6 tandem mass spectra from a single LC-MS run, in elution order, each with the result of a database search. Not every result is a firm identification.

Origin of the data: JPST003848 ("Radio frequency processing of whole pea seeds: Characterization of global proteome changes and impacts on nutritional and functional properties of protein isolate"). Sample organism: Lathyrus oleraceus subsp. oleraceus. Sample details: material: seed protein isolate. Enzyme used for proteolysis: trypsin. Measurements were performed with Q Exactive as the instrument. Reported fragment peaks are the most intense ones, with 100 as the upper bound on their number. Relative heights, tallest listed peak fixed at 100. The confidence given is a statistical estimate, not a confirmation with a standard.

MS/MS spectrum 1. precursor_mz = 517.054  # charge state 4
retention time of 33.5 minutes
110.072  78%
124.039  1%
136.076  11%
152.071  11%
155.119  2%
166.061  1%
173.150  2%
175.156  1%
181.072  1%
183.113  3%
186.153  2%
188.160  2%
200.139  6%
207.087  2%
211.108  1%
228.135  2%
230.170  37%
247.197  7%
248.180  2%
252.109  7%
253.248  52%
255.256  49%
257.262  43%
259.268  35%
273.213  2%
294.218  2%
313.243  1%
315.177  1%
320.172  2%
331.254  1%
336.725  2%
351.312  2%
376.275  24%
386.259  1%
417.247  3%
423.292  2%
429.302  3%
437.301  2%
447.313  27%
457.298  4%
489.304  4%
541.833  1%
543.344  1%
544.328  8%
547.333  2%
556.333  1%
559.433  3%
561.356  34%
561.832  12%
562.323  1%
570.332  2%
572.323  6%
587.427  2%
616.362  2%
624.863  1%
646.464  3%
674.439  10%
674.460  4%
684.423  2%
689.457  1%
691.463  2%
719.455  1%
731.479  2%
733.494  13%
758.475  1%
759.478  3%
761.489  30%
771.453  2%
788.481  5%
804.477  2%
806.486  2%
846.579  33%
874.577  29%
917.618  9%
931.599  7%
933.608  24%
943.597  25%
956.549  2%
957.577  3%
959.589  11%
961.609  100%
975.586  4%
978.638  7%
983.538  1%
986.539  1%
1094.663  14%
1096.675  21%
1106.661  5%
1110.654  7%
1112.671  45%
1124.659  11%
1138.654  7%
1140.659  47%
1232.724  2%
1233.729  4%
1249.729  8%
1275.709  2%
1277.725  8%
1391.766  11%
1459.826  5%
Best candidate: [TMT6plex]-K[TMT6plex]SSISYH[Oxidation]NINAK[TMT6plex] 0.75; alternatively none of these 0.25
Peak annotations: 376.275 [y1]; 447.313 [y2]; 561.356 [y3]; 674.439 [y4]; 788.481 [y5]; 587.427 [b1]; 294.218 [b1 2+]; 674.460 [b2]; 761.489 [b3]; 874.577 [b4]; 961.609 [b5]; 1277.725 [b7]; 1391.766 [b8]; 429.302 [y2-H2O]; 543.344 [y3-H2O]; 544.328 [y3-NH3]; 771.453 [y5-NH3]; 943.597 [b5-H2O]; 1106.661 [b6-H2O]; 559.433 [a1]; 646.464 [a2]; 733.494 [a3]; 846.579 [a4]; 933.608 [a5]; 1249.729 [a7]; 200.139 [internal NI-CO]; 228.135 [internal NI]; 110.072 [imm H]; 136.076 [imm Y]; 230.170 [cleaved tag]

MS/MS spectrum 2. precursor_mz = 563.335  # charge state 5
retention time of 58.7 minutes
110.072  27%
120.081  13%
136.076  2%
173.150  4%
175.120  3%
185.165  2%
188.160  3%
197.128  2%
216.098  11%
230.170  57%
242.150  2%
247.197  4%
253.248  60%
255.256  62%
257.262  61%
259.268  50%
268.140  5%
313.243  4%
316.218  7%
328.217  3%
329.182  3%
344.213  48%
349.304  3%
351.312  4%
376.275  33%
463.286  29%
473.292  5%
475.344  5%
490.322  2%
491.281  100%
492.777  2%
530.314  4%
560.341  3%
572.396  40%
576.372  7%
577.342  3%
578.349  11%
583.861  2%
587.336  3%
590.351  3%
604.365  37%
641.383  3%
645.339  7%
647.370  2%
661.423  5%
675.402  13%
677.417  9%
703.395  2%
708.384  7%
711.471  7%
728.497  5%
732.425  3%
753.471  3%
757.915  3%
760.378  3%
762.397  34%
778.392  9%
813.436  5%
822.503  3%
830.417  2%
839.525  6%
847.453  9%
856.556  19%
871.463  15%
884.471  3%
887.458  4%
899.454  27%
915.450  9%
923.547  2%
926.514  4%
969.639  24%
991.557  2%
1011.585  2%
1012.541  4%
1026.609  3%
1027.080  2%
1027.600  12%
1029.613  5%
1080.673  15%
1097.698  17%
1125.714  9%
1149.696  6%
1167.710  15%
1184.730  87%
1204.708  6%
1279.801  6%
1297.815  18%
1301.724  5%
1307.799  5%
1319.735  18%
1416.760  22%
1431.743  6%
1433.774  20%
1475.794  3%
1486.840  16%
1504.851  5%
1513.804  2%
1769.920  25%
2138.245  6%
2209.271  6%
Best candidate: [TMT6plex]-NFLAGDK[TMT6plex]DN[Ammonia-loss]VISQIQRPVK[TMT6plex] 0.70; alternatively none of these 0.30
Peak annotations: 376.275 [y1]; 475.344 [y2]; 572.396 [y3]; 728.497 [y4]; 856.556 [y5]; 969.639 [y6]; 1097.698 [y7]; 1184.730 [y8]; 1297.815 [y9]; 2138.245 [y15]; 2209.271 [y16]; 344.213 [b1]; 491.281 [b2]; 604.365 [b3]; 675.402 [b4]; 732.425 [b5]; 847.453 [b6]; 1204.708 [b7]; 1319.735 [b8]; 1416.760 [b9]; 711.471 [y4-NH3]; 839.525 [y5-NH3]; 1080.673 [y7-NH3]; 1167.710 [y8-NH3]; 583.861 [y8-H2O 2+]; 1279.801 [y9-H2O]; 587.336 [b3-NH3]; 830.417 [b6-NH3]; 1301.724 [b8-H2O]; 316.218 [a1]; 463.286 [a2]; 576.372 [a3]; 197.128 [internal PV]; 216.098 [internal SQ]; 242.150 [internal QI]; 329.182 [internal ISQ]; 473.292 [internal DK[TMT6plex]]; 530.314 [internal GDK[TMT6plex]]; 645.339 [internal GDK[TMT6plex]D]; 120.081 [imm F]; 230.170 [cleaved tag]

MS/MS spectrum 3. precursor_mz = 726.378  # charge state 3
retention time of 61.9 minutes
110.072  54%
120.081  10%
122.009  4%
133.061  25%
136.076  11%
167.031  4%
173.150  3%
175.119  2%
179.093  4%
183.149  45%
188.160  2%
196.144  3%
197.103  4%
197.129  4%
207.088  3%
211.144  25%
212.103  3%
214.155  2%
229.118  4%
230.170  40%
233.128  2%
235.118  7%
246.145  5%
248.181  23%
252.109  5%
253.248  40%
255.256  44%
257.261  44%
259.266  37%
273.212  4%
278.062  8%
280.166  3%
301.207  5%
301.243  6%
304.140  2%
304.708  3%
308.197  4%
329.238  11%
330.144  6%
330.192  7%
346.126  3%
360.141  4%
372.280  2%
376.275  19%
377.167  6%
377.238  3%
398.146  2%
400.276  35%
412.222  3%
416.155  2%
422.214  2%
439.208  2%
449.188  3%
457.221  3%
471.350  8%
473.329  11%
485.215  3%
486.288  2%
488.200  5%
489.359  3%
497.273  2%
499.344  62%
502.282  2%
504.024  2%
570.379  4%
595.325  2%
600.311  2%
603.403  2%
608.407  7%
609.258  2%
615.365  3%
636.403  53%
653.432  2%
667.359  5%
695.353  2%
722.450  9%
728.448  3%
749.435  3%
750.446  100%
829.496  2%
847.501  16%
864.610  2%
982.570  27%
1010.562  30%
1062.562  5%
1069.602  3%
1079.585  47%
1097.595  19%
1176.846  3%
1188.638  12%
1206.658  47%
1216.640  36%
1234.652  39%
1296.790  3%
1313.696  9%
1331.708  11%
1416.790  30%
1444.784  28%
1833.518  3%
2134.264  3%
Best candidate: [+229.1629]-VAVHNPYSHPLPIC[+45.9877]QIN 0.90
Peak annotations: 133.061 [y1]; 246.145 [y2]; 329.238 [b1]; 400.276 [b2]; 499.344 [b3]; 636.403 [b4]; 750.446 [b5]; 847.501 [b6]; 1010.562 [b7]; 1097.595 [b8]; 1234.652 [b9]; 1331.708 [b10]; 1444.784 [b11]; 229.118 [y2-NH3]; 829.496 [b6-H2O]; 497.273 [b7-NH3 2+]; 1079.585 [b8-H2O]; 1216.640 [b9-H2O]; 1313.696 [b10-H2O]; 301.243 [a1]; 372.280 [a2]; 471.350 [a3]; 608.407 [a4]; 722.450 [a5]; 982.570 [a7]; 1069.602 [a8]; 1206.658 [a9]; 1416.790 [a11]; 183.149 [internal PL-CO]; 211.144 [internal PL]; 212.103 [internal NP]; 235.118 [internal HP]; 252.109 [internal HN]; 278.062 [internal C[+45.9877]Q]; 308.197 [internal PLP]; 360.141 [internal PIC[+45.9877]]; 422.214 [internal AVHN]; 485.215 [internal PYSH]; 488.200 [internal PIC[+45.9877]Q]; 695.353 [internal PYSHPL]; 110.072 [imm H]; 136.076 [imm Y]; 230.170 [cleaved tag]

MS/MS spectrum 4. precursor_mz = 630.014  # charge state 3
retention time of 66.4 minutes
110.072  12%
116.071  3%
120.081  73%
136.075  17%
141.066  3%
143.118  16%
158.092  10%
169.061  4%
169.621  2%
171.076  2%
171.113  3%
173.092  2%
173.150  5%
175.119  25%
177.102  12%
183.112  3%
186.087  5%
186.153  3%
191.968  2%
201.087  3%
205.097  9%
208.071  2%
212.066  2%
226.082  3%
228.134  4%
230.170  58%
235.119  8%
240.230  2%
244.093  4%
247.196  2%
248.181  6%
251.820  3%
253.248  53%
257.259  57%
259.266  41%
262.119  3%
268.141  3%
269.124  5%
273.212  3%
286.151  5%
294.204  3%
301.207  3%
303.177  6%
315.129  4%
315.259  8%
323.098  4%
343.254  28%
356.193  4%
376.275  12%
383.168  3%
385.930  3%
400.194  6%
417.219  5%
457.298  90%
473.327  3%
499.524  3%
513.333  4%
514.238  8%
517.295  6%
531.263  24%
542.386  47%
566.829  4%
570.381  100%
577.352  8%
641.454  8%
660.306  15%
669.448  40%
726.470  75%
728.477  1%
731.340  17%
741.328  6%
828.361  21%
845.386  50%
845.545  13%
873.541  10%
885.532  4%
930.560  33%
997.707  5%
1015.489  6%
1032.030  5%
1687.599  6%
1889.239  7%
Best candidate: [TMT6plex]-LNLVGFGINAENNQR 0.99
Peak annotations: 175.119 [y1]; 303.177 [y2]; 417.219 [y3]; 531.263 [y4]; 660.306 [y5]; 731.340 [y6]; 845.386 [y7]; 1015.489 [y9]; 343.254 [b1]; 457.298 [b2]; 570.381 [b3]; 669.448 [b4]; 726.470 [b5]; 873.541 [b6]; 930.560 [b7]; 158.092 [y1-NH3]; 286.151 [y2-NH3]; 400.194 [y3-NH3]; 514.238 [y4-NH3]; 828.361 [y7-NH3]; 315.259 [a1]; 542.386 [a3]; 641.454 [a4]; 845.545 [a6]; 143.118 [internal GI-CO]; 171.113 [internal GI]; 173.092 [internal AE-CO]; 177.102 [internal GF-CO]; 186.087 [internal NA]; 201.087 [internal AE]; 205.097 [internal GF]; 226.082 [internal EN-H2O]; 228.134 [internal NL]; 244.093 [internal EN]; 262.119 [internal GFG]; 315.129 [internal NAE]; 356.193 [internal GINA]; 120.081 [imm F]; 230.170 [cleaved tag]

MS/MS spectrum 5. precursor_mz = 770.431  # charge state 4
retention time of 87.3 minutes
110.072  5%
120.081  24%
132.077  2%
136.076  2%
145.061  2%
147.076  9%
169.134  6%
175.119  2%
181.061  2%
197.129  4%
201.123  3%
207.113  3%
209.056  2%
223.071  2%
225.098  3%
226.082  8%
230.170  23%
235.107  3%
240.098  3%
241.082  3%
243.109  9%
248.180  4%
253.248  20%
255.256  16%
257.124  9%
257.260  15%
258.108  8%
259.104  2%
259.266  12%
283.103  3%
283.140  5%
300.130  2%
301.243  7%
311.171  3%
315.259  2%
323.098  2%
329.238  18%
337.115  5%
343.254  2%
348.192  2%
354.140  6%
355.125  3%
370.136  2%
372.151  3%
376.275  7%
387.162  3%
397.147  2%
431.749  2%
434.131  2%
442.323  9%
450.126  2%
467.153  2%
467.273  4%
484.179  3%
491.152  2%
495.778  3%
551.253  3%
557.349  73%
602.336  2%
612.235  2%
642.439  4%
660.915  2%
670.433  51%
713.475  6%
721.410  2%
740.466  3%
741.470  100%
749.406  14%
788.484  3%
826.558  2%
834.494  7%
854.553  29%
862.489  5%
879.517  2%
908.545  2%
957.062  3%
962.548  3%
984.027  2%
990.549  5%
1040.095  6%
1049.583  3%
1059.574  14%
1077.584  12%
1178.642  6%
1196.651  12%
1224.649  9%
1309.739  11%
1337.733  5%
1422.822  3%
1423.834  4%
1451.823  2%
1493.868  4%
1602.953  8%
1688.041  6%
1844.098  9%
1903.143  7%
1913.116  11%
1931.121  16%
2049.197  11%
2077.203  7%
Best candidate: [TMT6plex]-VLDLAIPVNRPGQIQSFLLSGNQNQQ 0.45; alternatively [TMT6plex]-VLDLAIPVNRPGQLQSFLLSGNQNQQ 0.45
The I/L forms fit the peaks equally well.
Peak annotations (first sequence): 147.076 [y1]; 329.238 [b1]; 442.323 [b2]; 557.349 [b3]; 670.433 [b4]; 741.470 [b5]; 854.553 [b6]; 660.915 [b10 2+]; 1602.953 [b13]; 1844.098 [b15]; 1931.121 [b16]; 257.124 [y2-H2O]; 258.108 [y2-NH3]; 372.151 [y3-NH3]; 1913.116 [b16-H2O]; 957.062 [b16-H2O 2+]; 301.243 [a1]; 642.439 [a4]; 713.475 [a5]; 826.558 [a6]; 1903.143 [a16]; 145.061 [internal SG]; 169.134 [internal PV-CO]; 197.129 [internal PV]; 201.123 [internal LS]; 207.113 [internal SF-CO]; 235.107 [internal SF]; 243.109 [internal NQ]; 259.104 [internal SGN]; 283.140 [internal PGQ]; 300.130 [internal GNQ]; 311.171 [internal PVN]; 348.192 [internal SFL]; 387.162 [internal SGNQ]; 467.273 [internal PVNR]; 120.081 [imm F]; 230.170 [cleaved tag]

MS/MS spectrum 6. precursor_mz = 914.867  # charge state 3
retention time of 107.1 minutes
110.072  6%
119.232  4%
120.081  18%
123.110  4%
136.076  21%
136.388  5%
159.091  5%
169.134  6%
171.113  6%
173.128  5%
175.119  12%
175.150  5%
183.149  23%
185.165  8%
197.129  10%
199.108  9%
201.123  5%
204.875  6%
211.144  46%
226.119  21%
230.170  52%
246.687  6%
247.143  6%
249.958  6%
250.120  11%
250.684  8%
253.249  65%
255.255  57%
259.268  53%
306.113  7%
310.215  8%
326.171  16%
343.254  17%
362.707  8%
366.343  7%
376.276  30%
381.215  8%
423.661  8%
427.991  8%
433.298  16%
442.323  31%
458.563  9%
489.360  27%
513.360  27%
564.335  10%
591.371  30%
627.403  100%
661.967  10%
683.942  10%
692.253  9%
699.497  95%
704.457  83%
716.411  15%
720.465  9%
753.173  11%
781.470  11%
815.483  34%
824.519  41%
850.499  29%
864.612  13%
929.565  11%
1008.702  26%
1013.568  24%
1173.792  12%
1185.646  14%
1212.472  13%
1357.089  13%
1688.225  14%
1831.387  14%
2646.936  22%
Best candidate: [+229.1629]-LVANPGC[+45.9877]YPTSIQLPLVPLIK[+229.1629] via the M+2 peak 0.60; alternatively [+229.1629]-LVANPGC[+45.9877]YPTSIQ[+0.9840]LPLVPLIK[+229.1629] via the M+1 peak 0.25
A deamidated peptide is hard to tell from a heavier isotope of the unmodified one.
Peak annotations (first sequence): 376.276 [y1]; 489.360 [y2]; 699.497 [y4]; 1008.702 [y7]; 343.254 [b1]; 442.323 [b2]; 513.360 [b3]; 627.403 [b4]; 781.470 [b6]; 310.215 [internal PLV]; 136.076 [imm Y]; 230.170 [cleaved tag]